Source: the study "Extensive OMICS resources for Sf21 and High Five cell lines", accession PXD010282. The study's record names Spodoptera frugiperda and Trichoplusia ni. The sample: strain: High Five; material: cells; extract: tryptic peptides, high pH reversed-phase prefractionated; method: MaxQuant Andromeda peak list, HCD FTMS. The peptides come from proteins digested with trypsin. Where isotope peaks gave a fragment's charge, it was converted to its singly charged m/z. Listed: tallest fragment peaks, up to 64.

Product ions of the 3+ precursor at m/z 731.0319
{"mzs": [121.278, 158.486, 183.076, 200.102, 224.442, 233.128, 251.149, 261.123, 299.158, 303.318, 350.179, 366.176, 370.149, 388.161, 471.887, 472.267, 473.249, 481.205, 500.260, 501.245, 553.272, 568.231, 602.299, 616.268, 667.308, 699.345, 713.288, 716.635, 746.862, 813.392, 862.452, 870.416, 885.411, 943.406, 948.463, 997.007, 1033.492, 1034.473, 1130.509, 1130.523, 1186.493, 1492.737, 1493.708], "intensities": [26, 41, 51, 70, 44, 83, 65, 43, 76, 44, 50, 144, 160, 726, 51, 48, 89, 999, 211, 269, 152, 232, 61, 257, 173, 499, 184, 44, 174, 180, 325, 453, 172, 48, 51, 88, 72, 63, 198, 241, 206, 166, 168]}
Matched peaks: 183.076 (b2-NH3), 200.102 (b2), 350.179 (b7 2+), 473.249 (b5-H2O), 500.260 (int(PPPHA)), 602.299 (y8), 699.345 (b7), 746.862 (b16 2+), 813.392 (y11), 870.416 (y12), 1033.492 (y13), 1130.523 (y14), 1492.737 (b16)
Rank 1: AQPPPHAPPPAPYGGGPGGGAGGAR (0.90)
Mods: none; Theoretical neutral mass: 2190.0719 Da; Bonds covered: 8 of 24; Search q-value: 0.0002; Stretches of unproven order: A1-Q2, P3-A7, P8-A11, G18-R25